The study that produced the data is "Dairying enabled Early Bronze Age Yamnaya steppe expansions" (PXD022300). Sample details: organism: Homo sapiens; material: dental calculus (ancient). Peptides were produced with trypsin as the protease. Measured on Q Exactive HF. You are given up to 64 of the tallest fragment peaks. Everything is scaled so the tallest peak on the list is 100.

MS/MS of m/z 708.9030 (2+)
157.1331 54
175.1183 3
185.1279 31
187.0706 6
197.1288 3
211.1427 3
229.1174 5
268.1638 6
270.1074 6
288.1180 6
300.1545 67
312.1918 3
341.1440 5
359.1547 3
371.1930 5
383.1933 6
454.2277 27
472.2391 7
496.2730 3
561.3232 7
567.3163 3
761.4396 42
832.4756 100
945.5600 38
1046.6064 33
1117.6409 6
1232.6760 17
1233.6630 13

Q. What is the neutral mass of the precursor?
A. 1415.791 Da = 2 × (m/z − 1.00728).

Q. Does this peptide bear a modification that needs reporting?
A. No.

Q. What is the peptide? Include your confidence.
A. ALDATIASITEALK
Match probability: 99%
Also possible: none in contention

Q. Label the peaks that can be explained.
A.
mz,ion
157.1331,a2+
185.1279,b2+
187.0706,int DA
229.1174,int LD
270.1074,int DAT-H2O
288.1180,int DAT
300.1545,b3+
371.1930,b4+
454.2277,b5-H2O+
472.2391,b5+
561.3232,y5+
567.3163,b6-H2O+
761.4396,y7+
832.4756,y8+
945.5600,y9+
1046.6064,y10+
1117.6409,y11+
1232.6760,y12+

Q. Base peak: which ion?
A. Ion y8+ is the peak at m/z 832.4756: the last 8 residues (ASITEALK), charge 1+.

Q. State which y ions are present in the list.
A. y5, y7, y8, y9, y10, y11 and y12.

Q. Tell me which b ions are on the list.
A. b2, b3, b4 and b5.

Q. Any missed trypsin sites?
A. Count: 0.